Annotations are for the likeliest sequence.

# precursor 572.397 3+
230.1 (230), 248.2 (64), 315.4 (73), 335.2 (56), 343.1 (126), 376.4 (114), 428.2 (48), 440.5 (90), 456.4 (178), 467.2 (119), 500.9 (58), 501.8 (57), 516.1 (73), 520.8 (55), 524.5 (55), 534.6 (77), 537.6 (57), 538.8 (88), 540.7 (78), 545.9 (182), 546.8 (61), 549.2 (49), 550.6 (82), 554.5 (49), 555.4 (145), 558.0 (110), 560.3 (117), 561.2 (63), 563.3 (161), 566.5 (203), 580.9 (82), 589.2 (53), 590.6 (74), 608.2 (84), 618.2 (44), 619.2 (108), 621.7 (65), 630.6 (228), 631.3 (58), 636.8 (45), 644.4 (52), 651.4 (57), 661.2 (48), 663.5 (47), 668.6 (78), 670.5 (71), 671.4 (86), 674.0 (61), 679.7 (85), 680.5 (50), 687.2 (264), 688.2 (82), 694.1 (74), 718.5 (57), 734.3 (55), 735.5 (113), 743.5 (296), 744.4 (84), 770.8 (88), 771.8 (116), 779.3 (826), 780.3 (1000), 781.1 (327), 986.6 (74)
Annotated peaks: [(376.4, "y_1"), (467.2, "y_4++"), (524.5, "y_5++"), (580.9, "y_6++"), (630.6, "y_7++"), (687.2, "y_8++"), (343.1, "b_1"), (456.4, "b_2"), (555.4, "b_3"), (668.6, "b_4"), (670.5, "b_8++"), (315.4, "a_1"), (566.5, "precursor-H2O+++")]
Putative peptide: (tmt)-LIVLNSLK(tmt)K(tmt) (confidence 0.70) or (tmt)-LLVLNSLK(tmt)K(tmt) (confidence 0.30)
The I/L forms fit the peaks equally well.
Neutral mass: 1714.169 Da

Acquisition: Derived from Homo sapiens. The digestion used trypsin. Data were collected with CID fragmentation on Orbitrap Fusion. Fragment masses are of low resolution, good to about 0.5 m/z.